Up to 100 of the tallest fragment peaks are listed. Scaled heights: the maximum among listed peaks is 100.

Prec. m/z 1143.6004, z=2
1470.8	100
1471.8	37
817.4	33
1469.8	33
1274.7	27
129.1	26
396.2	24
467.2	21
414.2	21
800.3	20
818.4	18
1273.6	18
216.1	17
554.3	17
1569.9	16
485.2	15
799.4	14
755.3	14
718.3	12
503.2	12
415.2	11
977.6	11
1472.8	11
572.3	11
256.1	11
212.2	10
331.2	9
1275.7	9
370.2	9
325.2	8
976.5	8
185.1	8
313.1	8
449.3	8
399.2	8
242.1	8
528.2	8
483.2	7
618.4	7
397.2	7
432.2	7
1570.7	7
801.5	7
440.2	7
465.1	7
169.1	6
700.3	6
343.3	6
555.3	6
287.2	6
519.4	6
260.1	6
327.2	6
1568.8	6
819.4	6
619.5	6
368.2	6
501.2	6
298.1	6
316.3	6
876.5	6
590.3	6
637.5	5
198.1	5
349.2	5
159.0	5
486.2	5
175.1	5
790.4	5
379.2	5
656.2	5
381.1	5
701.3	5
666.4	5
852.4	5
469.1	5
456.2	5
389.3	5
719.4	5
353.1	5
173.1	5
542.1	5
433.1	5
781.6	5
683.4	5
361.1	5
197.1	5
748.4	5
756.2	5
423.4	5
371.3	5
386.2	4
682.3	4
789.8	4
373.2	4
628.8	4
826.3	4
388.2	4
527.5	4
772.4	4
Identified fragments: 817.4: b9, 1469.8: y14, 414.2: b5-H2O, 800.3: b9-NH3, 818.4: b9 M+1, 1273.6: y12, 485.2: b6-H2O, 799.4: b9-H2O, 718.3: b8, 503.2: b6, 572.3: b7-H2O, 212.2: b3-H2O, 331.2: b4, 976.5: y9, 313.1: b4-H2O, 618.4: y6, 432.2: b5, 700.3: b8-H2O, 519.4: y5, 1568.8: y15, 501.2: y5-H2O, 590.3: b7, 349.2: y3, 159.0: b2, 175.1: y1, 719.4: b8 M+1
Interpretation: ASATTASKVPVPAETQEVAVSSR
Estimated confidence: 99%
Not ruled out: none found
Mods: none | Elemental formula: C96H164N28O36 | Share of listed intensity explained: 31% | Backbone bonds with an ion: 13 of 22 | Protein: Nascent polypeptide-associated complex subunit alpha, muscle-specific form (Naca, P70670) | Location: 1521-1543 | Neutral mass: 2285.186 Da | Order not shown by the fragments: A1-S2, A3-T4, P10-V11, P12-E14, T15-E17, A19-V20

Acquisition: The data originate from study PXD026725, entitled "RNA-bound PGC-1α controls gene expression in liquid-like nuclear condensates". Sampled organism(s): Mus musculus. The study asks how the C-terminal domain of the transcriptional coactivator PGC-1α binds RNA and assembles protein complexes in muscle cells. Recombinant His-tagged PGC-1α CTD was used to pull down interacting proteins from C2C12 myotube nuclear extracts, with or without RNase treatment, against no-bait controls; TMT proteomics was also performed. Protease used: trypsin. The fragment scans are low resolution (about ±0.5 m/z).